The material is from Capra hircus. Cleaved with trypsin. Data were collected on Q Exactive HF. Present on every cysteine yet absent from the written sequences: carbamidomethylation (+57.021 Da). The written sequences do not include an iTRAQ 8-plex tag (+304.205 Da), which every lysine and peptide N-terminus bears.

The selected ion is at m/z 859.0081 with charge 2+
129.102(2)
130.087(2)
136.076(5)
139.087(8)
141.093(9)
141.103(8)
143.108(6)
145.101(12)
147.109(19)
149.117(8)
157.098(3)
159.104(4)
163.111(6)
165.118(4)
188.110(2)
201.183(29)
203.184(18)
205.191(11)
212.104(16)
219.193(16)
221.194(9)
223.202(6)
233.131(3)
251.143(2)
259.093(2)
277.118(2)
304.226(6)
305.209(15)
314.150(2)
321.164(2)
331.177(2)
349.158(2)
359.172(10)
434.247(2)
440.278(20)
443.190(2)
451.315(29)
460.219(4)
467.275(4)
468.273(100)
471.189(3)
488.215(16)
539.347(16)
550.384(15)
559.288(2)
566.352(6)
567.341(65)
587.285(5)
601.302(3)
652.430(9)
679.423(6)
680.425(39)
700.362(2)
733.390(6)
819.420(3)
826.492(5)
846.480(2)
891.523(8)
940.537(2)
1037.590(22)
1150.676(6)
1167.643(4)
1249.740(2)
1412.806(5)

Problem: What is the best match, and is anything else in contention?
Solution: YVLPNFEVK (very strong, 99%)

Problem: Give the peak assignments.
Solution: b1 468.273, b2 567.341, b3 680.425, y1 451.315, y6 1037.590, a1 440.278, a2 539.347, int PNFE 488.215, int PN 212.104, whole tag 305.209, y2 550.384, int PNF 359.172, a3 652.430, b5 891.523, y3 679.423, y7 1150.676, Imm-Y 136.076, y4 826.492, b7 1167.643, y5 940.537, y8 1249.740, int FE 277.118

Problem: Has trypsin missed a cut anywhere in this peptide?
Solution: None.

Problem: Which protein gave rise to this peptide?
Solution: Uncharacterized protein (LOC102189753, A0A452FKE5), residues 230 to 238.

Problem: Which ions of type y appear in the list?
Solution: y1, y2, y3, y4, y5, y6, y7 and y8.

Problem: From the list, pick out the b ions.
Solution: b1, b2, b3, b5 and b7.